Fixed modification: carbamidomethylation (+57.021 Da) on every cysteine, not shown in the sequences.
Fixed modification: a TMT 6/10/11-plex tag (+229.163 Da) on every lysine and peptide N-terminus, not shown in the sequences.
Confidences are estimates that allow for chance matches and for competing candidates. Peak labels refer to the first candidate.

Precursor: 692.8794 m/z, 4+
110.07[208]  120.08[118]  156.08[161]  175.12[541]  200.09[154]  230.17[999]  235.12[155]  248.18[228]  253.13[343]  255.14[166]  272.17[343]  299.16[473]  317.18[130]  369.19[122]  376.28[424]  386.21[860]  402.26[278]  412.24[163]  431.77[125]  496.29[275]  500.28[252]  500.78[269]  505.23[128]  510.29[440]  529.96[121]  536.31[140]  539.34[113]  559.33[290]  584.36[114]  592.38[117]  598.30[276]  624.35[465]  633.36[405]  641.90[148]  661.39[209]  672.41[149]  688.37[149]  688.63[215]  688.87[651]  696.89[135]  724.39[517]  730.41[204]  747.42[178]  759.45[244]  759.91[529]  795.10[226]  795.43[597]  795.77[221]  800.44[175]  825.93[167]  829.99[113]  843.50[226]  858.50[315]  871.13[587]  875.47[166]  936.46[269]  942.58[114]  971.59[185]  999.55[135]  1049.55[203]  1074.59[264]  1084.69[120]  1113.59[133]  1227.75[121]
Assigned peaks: {"175.12": "y1 +R", "272.17": "y2 +P", "386.21": "y3 +N", "598.30": "y5 +PD", "696.89": "y13(2+)", "825.93": "y15(2+) +EE", "875.47": "y16(2+) +V", "402.26": "b3(2+) +KSE", "510.29": "b5(2+) +SE", "624.35": "b7(2+) +VE", "688.87": "b8(2+) +E", "724.39": "b9(2+) +A", "759.91": "b10(2+) +A", "795.43": "b11(2+) +A", "795.10": "b18(3+)", "255.14": "y2-NH3", "369.19": "y3-NH3", "936.46": "y8-NH3", "1049.55": "y9-NH3", "999.55": "b15-NH3(2+)", "688.37": "prec-H2O(4+)", "230.17": "intact tag", "688.63": "prec-H2O(4+) 13C"}
Top candidate: KSESEVEEAAAIIAQRPDNPR - 99%
PTMs: only the fixed ones
Monoisotopic mass: 2767.4870 Da
Mass error: +0.5 ppm
Matched intensity: 50%
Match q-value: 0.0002
Species: Rattus norvegicus
Measured neutral mass: 2767.488 Da

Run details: Sampled organism(s): Rattus norvegicus. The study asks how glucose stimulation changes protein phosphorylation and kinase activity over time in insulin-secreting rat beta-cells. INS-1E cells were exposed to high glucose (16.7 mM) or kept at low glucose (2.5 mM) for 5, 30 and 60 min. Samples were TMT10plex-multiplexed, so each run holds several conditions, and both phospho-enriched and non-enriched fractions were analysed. Conditions of this sample: strain: INS-1E; material: cell lysate; medium: Krebs-Ringer bicarbonate HEPES buffer; multiplexed conditions: high glucose 16.7 mM and low glucose 2.5 mM at 5, 30 and 60 min. Protein cleavage by trypsin. MS instrument: LTQ Orbitrap Elite.